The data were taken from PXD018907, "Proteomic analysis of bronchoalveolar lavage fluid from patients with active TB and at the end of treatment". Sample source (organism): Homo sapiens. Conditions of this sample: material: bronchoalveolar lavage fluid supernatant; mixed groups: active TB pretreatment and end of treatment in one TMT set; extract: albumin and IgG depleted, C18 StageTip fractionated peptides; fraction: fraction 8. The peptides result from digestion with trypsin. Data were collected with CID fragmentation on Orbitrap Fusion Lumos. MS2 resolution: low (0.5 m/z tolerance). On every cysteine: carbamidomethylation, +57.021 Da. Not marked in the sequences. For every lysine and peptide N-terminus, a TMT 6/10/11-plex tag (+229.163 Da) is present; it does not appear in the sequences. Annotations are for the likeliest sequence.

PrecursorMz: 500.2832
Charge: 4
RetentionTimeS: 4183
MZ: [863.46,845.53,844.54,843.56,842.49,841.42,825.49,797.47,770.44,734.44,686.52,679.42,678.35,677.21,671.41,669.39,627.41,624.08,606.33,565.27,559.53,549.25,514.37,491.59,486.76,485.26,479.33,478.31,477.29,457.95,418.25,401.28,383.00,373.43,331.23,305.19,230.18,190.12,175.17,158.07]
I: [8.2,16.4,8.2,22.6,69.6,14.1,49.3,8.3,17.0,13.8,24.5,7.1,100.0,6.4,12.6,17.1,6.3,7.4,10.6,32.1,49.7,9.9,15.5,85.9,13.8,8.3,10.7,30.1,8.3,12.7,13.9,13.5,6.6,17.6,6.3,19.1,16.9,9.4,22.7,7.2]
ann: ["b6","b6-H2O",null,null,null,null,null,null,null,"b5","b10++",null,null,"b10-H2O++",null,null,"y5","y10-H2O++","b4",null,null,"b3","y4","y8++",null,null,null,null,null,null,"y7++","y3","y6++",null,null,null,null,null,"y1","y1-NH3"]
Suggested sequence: YVGGQEH(ox)FAHLLILR (0.70)